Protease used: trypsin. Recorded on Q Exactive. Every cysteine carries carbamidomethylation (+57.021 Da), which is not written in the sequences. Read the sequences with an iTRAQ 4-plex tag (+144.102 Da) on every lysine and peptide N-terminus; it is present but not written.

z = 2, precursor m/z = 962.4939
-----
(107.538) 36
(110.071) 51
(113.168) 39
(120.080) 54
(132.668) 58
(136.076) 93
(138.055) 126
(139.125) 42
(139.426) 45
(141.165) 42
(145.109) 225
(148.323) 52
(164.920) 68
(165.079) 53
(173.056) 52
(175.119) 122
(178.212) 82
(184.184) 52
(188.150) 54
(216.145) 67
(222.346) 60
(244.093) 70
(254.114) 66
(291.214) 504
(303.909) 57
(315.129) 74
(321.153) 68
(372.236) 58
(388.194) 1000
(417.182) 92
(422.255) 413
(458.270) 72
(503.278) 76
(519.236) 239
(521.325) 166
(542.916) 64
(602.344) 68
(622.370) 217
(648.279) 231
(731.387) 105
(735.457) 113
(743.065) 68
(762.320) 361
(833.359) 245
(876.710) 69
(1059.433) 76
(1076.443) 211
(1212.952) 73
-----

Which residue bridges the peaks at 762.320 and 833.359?
Observed difference: 71.039. Matching residue: alanine (A). Residue mass: 71.037.

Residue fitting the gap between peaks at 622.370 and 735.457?
Difference 113.087, in line with leucine or isoleucine (L/I) (residue mass 113.084).

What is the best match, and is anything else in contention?
#1 AGDMENAENILTVMK | 99%

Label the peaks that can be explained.
145.11  whole tag
173.06  GD internal
188.15  a1
216.15  b1
244.09  EN internal
291.21  y1
315.13  ENA internal
388.19  b3
422.26  y2
519.24  b4
521.33  y3
622.37  y4
648.28  b5
735.46  y5
762.32  b6
833.36  b7
1076.44  b9

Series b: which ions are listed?
b1, b3, b4, b5, b6, b7 and b9.

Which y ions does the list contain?
y1, y2, y3, y4 and y5.